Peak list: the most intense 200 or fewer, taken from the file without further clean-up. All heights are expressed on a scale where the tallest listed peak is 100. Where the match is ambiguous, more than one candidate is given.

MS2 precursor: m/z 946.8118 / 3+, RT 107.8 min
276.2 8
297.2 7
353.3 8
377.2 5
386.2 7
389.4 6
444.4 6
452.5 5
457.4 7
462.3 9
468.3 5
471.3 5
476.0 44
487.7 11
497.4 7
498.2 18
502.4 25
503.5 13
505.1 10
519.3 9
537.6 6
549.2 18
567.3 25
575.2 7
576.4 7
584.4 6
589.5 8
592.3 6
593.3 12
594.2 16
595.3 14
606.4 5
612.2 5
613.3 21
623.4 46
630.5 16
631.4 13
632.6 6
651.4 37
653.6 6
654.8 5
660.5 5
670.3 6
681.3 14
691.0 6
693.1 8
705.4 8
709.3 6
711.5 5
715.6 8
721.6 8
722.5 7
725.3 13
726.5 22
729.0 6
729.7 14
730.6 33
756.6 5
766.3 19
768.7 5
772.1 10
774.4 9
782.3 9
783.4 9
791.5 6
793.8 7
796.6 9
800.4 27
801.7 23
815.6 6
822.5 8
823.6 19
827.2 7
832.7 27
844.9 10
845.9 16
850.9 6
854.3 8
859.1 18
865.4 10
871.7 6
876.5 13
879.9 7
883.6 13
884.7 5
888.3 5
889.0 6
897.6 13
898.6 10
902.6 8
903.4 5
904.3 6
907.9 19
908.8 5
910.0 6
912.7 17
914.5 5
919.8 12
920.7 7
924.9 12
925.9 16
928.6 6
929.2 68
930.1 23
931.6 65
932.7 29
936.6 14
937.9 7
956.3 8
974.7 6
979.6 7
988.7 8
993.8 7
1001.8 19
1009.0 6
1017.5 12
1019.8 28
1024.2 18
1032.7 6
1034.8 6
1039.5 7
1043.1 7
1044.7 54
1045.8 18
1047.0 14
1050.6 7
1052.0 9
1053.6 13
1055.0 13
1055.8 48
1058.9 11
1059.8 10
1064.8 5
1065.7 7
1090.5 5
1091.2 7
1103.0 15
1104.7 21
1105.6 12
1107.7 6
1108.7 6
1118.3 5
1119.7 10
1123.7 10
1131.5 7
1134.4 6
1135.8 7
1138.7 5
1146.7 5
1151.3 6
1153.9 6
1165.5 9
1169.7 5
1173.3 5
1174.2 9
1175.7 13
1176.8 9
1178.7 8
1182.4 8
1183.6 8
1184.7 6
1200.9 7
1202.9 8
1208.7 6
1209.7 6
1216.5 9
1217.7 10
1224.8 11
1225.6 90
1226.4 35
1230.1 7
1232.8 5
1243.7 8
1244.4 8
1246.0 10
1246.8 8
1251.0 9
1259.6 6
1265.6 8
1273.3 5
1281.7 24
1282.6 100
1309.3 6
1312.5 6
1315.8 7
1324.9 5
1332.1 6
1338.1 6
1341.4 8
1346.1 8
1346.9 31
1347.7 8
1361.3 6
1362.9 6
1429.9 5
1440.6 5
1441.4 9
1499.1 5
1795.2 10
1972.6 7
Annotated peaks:
276.2 → y2
389.4 → y3
502.4 → y4
630.5 → y5
800.4 → y7
931.6 → y8
1044.7 → y9
1175.7 → y10
1024.2 → y19^2+
1123.7 → y21^2+
1208.7 → y23^2+
593.3 → b6
832.7 → b17^2+
1055.8 → b21^2+
1225.6 → b24^2+
1282.6 → b25^2+
1346.9 → b26^2+
711.5 → y6-H2O
783.4 → y7-NH3
462.3 → b5-H2O
774.4 → b8-H2O
1017.5 → b11-NH3
730.6 → b15-H2O^2+
823.6 → b17-H2O^2+
729.7 → y6 or y13-H2O^2+
932.7 → y8 M+1
1045.8 → y9 M+1
1176.8 → y10 M+1
Assignment: SYATGIQAQGGTN[+0.9840]INDAMLMAVQLLEK - 40% / SYATGIQAQGGTNIN[+0.9840]DAMLMAVQLLEK - 20% / SYATGIQAQ[+0.9840]GGTNINDAMLMAVQLLEK - 20% / SYATGIQAQGGTNINDAMLMAVQLLEK via the M+1 peak - 15%
Protein: Inter-alpha-trypsin inhibitor heavy chain H4 (ITIH4, Q3T052)
Position in protein: 340-366
Species: Bos taurus
Precursor neutral mass: 2837.414 Da

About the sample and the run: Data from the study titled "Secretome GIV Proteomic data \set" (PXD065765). The sample was sourced from Grouper iridovirus. Sample conditions: strain: grouper kidney (GK) cell line; material: culture supernatant (secretome); treatment: Grouper iridovirus infection; dose: MOI 0.1; time: 24 hours post infection; extract: 0.1 µm filtered, 3 kDa concentrated supernatant proteins. The digest was prepared with trypsin. Fragmentation was carried out by CID, with LTQ Orbitrap Velos as the instrument. Fragments were measured at unit resolution, so match them within 0.5 m/z.